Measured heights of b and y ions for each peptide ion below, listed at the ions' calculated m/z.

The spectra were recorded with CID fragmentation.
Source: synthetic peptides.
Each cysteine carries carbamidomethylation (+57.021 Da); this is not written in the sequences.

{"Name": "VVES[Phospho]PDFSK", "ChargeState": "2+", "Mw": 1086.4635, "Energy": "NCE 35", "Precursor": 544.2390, "ions": [[199.1441, 14.00, "b2+"], [234.1448, 2.00, "y2+"], [328.1867, 3.00, "b3+"], [381.2133, 4.00, "y3+"], [445.1706, 14.00, "y7++"], [495.1851, 100.00, "b4+"], [496.2402, 47.00, "y4+"], [593.2930, 8.00, "y5+"], [707.2648, 3.00, "b6+"], [760.2913, 8.00, "y6+"], [854.3332, 2.00, "b7+"], [889.3339, 21.00, "y7+"], [941.3652, 2.00, "b8+"], [988.4023, 3.00, "y8+"]]}

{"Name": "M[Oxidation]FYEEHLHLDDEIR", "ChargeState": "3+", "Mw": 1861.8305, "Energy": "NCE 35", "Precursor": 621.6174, "ions": [[266.6399, 19.64, "y4++"], [288.2030, 23.22, "y2+"], [295.1111, 10.71, "b2+"], [417.2456, 7.14, "y3+"], [449.2249, 12.50, "y7++"], [458.1744, 10.71, "b3+"], [505.7669, 7.14, "y8++"], [532.2725, 5.36, "y4+"], [552.2344, 10.71, "b8++"], [574.2964, 14.28, "y9++"], [587.2170, 3.57, "b4+"], [608.7764, 7.14, "b9++"], [638.8177, 12.50, "y10++"], [647.2995, 10.71, "y5+"], [666.2899, 3.57, "b10++"], [703.3389, 37.50, "y11++"], [716.2596, 1.79, "b5+"], [723.8033, 8.93, "b11++"], [760.3835, 16.08, "y6+"], [784.8706, 100.00, "y12++"], [788.3246, 32.15, "b12++"], [853.3185, 3.57, "b6+"], [858.4048, 26.78, "y13++"], [897.4424, 8.93, "y7+"], [966.4026, 3.57, "b7+"], [1010.5266, 1.79, "y8+"]]}

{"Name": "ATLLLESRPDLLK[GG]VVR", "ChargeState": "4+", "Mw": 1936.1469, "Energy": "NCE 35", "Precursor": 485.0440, "ions": [[173.0921, 3.00, "b2+"], [243.4974, 1.00, "y5+++"], [274.1874, 2.00, "y2+"], [308.2005, 4.00, "y4++"], [364.7425, 1.00, "y5++"], [373.2558, 5.00, "y3+"], [399.2602, 2.00, "b4+"], [421.2845, 7.00, "y6++"], [432.9297, 8.00, "y10+++"], [442.7636, 8.00, "b8++"], [475.9439, 5.00, "y11+++"], [513.6386, 18.99, "y12+++"], [527.3244, 3.00, "y8++"], [551.3333, 29.00, "y13+++"], [589.0280, 100.00, "y14+++"], [605.3455, 1.00, "b11++"], [615.3937, 3.00, "y4+"], [622.7106, 8.00, "y15+++"], [648.8909, 2.00, "y10++"], [661.8876, 1.00, "b12++"], [713.4122, 4.00, "y11++"], [769.9543, 16.00, "y12++"], [826.4963, 1.00, "y13++"]]}

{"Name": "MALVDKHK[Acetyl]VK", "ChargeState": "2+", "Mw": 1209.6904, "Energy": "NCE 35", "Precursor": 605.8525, "ions": [[203.0849, 24.00, "b2+"], [246.1812, 6.00, "y2+"], [316.1689, 60.99, "b3+"], [341.2239, 3.00, "y5++"], [398.7374, 6.00, "y6++"], [415.2374, 15.00, "b4+"], [416.2867, 22.00, "y3+"], [448.2716, 21.00, "y7++"], [483.2655, 14.00, "b8++"], [504.8137, 85.99, "y8++"], [530.2643, 33.01, "b5+"], [532.7997, 52.00, "b9++"], [540.3322, 28.00, "y9++"], [553.3456, 95.02, "y4+"], [658.3593, 17.00, "b6+"], [681.4406, 75.00, "y5+"], [795.4182, 4.00, "b7+"], [796.4676, 100.00, "y6+"], [895.5359, 58.98, "y7+"], [965.5237, 27.00, "b8+"], [1008.6201, 16.00, "y8+"], [1064.5922, 45.00, "b9+"], [1079.6571, 4.00, "y9+"]]}

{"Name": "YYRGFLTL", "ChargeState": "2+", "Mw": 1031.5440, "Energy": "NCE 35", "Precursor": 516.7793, "ions": [[233.1496, 46.34, "y2+"], [327.1339, 4.88, "b2+"], [346.2336, 4.88, "y3+"], [400.7081, 2.44, "b6++"], [451.2320, 100.00, "b7++"], [483.2350, 9.75, "b3+"], [493.3021, 14.64, "y4+"], [540.2565, 1.22, "b4+"], [550.3235, 2.44, "y5+"], [687.3250, 18.30, "b5+"], [706.4246, 15.86, "y6+"], [800.4090, 96.34, "b6+"], [869.4880, 1.22, "y7+"], [901.4567, 57.32, "b7+"]]}

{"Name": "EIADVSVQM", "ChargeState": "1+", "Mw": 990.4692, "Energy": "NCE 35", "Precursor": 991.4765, "ions": [[278.1169, 1.70, "y2+"], [377.1853, 1.70, "y3+"], [429.1980, 15.26, "b4+"], [464.2173, 20.34, "y4+"], [528.2664, 45.75, "b5+"], [563.2858, 10.17, "y5+"], [615.2985, 33.89, "b6+"], [678.3127, 49.15, "y6+"], [714.3668, 94.92, "b7+"], [749.3498, 15.26, "y7+"], [842.4254, 100.00, "b8+"]]}

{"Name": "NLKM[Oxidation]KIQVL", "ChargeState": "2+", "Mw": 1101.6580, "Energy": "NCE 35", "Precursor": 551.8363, "ions": [[228.1343, 3.00, "b2+"], [231.1703, 2.00, "y2+"], [356.2292, 3.00, "b3+"], [359.2289, 3.00, "y3+"], [372.7255, 2.00, "b6++"], [438.2728, 11.00, "y7++"], [472.3130, 15.00, "y4+"], [486.2890, 100.00, "b8++"], [494.8148, 24.00, "y8++"], [503.2646, 3.00, "b4+"], [600.4079, 2.00, "y5+"], [631.3596, 2.00, "b5+"], [744.4437, 10.00, "b6+"], [747.4433, 9.00, "y6+"], [872.5023, 3.00, "b7+"], [875.5383, 4.00, "y7+"], [971.5707, 2.00, "b8+"]]}

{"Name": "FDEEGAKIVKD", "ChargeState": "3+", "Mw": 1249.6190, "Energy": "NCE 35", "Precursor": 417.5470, "ions": [[262.1397, 2.00, "y2+"], [263.1026, 14.00, "b2+"], [361.2082, 4.00, "y3+"], [365.7265, 9.00, "y7++"], [389.1743, 3.00, "b7++"], [392.1452, 1.00, "b3+"], [430.2478, 4.00, "y8++"], [474.2922, 3.00, "y4+"], [494.7691, 43.99, "y9++"], [495.2505, 17.00, "b9++"], [521.1878, 1.00, "b4+"], [552.2826, 100.00, "y10++"], [559.2980, 2.00, "b10++"], [730.4457, 2.00, "y7+"]]}

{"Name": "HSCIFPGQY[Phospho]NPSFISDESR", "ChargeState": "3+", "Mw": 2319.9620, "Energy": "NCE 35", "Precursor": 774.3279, "ions": [[262.1510, 6.00, "y2+"], [323.1443, 2.00, "b5++"], [353.6719, 2.00, "y6++"], [385.1289, 5.00, "b3+"], [391.1936, 13.00, "y3+"], [400.1814, 3.00, "b7++"], [427.2061, 5.00, "y7++"], [464.2107, 6.00, "b8++"], [470.7222, 12.00, "y8++"], [498.2129, 16.00, "b4+"], [506.2205, 15.00, "y4+"], [519.2485, 47.00, "y9++"], [576.2700, 12.00, "y10++"], [585.7255, 23.00, "b9++"], [593.2526, 54.00, "y5+"], [642.7470, 28.00, "b10++"], [645.2814, 99.02, "b5+"], [691.2734, 22.00, "b11++"], [697.7849, 20.00, "y11++"], [706.3366, 43.99, "y6+"], [734.7894, 52.00, "b12++"], [742.3341, 70.02, "b6+"], [761.8141, 79.00, "y12++"], [790.3249, 13.00, "y13++"], [799.3556, 41.99, "b7+"], [808.3236, 37.99, "b13++"], [838.8513, 100.00, "y14++"], [853.4050, 38.99, "y7+"], [864.8657, 47.00, "b14++"], [908.3817, 36.01, "b15++"], [912.3854, 17.00, "y15++"], [927.4141, 11.00, "b8+"], [940.4371, 15.00, "y8+"], [965.8951, 18.01, "b16++"], [968.9275, 2.00, "y16++"], [1030.4164, 36.01, "b17++"], [1037.4899, 42.99, "y9+"], [1048.9427, 11.00, "y17++"], [1073.9325, 8.00, "b18++"], [1092.4589, 7.00, "y18++"], [1151.5327, 10.00, "y10+"], [1170.4438, 9.00, "b9+"], [1284.4867, 28.00, "b10+"], [1381.5396, 2.00, "b11+"], [1468.5715, 1.00, "b12+"]]}

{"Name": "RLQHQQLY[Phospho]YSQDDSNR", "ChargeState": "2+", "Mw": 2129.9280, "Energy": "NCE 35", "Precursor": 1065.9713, "ions": [[376.1939, 72.02, "y3+"], [398.2510, 15.00, "b3+"], [491.2209, 66.02, "y4+"], [492.7045, 7.00, "y8++"], [535.3099, 32.01, "b4+"], [574.2740, 5.00, "b8++"], [606.2478, 18.01, "y5+"], [663.3685, 15.00, "b5+"], [734.3064, 5.00, "y6+"], [763.3510, 4.00, "b11++"], [791.4271, 34.01, "b6+"], [798.8199, 1.00, "y12++"], [821.3384, 28.00, "y7+"], [878.3779, 7.00, "b13++"], [904.5112, 43.99, "b7+"], [931.3787, 2.00, "y14++"], [978.9155, 6.00, "b15++"], [984.4017, 43.99, "y8+"], [987.9207, 15.00, "y15++"], [1147.5408, 18.99, "b8+"], [1227.4314, 18.99, "y9+"], [1310.6041, 39.99, "b9+"], [1340.5155, 18.01, "y10+"], [1397.6362, 3.00, "b10+"], [1525.6947, 13.00, "b11+"], [1640.7217, 100.00, "b12+"], [1733.6915, 33.01, "y13+"], [1755.7487, 79.00, "b13+"], [1956.8236, 18.01, "b15+"], [1974.8341, 6.00, "y15+"]]}

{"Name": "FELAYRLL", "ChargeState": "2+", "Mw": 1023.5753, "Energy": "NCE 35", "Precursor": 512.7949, "ions": [[245.1860, 4.00, "y2+"], [277.1183, 54.98, "b2+"], [374.7394, 5.00, "y6++"], [390.2024, 23.00, "b3+"], [401.2871, 10.00, "y3+"], [439.2607, 2.00, "y7++"], [447.2476, 13.00, "b7++"], [461.2395, 14.00, "b4+"], [564.3504, 40.99, "y4+"], [624.3028, 4.00, "b5+"], [635.3875, 45.00, "y5+"], [748.4716, 100.00, "y6+"], [780.4039, 11.00, "b6+"], [877.5142, 2.00, "y7+"], [893.4880, 7.00, "b7+"]]}

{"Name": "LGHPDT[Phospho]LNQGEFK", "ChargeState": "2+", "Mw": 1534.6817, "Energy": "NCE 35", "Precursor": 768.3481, "ions": [[294.1812, 21.00, "y2+"], [308.1717, 60.01, "b3+"], [351.1364, 1.00, "b6++"], [405.2245, 6.00, "b4+"], [407.6784, 3.00, "b7++"], [464.6999, 1.00, "b8++"], [480.2453, 16.00, "y4+"], [508.7261, 3.00, "y8++"], [520.2514, 22.00, "b5+"], [528.7291, 2.00, "b9++"], [557.2399, 2.00, "b10++"], [566.2396, 12.00, "y9++"], [608.3038, 13.00, "y5+"], [614.7659, 20.00, "y10++"], [683.2953, 100.00, "y11++"], [695.2953, 7.00, "b12++"], [701.2654, 8.00, "b6+"], [711.8061, 28.00, "y12++"], [722.3468, 36.01, "y6+"], [814.3495, 14.00, "b7+"], [835.4308, 39.99, "y7+"], [928.3924, 5.00, "b8+"], [1016.4448, 14.00, "y8+"], [1056.4510, 8.00, "b9+"], [1113.4724, 4.00, "b10+"], [1131.4718, 37.01, "y9+"], [1228.5245, 72.02, "y10+"], [1242.5150, 18.01, "b11+"], [1389.5835, 5.00, "b12+"]]}

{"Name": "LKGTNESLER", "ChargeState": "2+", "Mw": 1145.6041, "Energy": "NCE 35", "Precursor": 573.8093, "ions": [[175.1190, 3.00, "y1+"], [242.1863, 13.00, "b2+"], [304.1616, 1.00, "y2+"], [400.2554, 1.00, "b4+"], [417.2456, 2.00, "y3+"], [424.7090, 1.00, "y7++"], [504.2776, 9.00, "y4+"], [514.2984, 3.00, "b5+"], [517.2673, 43.99, "y9++"], [633.3203, 5.00, "y5+"], [643.3409, 2.00, "b6+"], [747.3632, 8.00, "y6+"], [843.4570, 2.00, "b8+"], [848.4108, 7.00, "y7+"], [905.4323, 100.00, "y8+"], [972.4996, 4.00, "b9+"]]}

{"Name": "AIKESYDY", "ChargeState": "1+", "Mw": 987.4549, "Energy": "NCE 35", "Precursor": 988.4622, "ions": [[297.1081, 1.00, "y2+"], [313.2234, 4.00, "b3+"], [442.2660, 28.00, "b4+"], [460.1714, 3.00, "y3+"], [529.2980, 16.00, "b5+"], [676.2460, 6.00, "y5+"], [692.3614, 52.00, "b6+"], [804.3410, 75.98, "y6+"], [807.3883, 100.00, "b7+"], [917.4251, 3.00, "y7+"]]}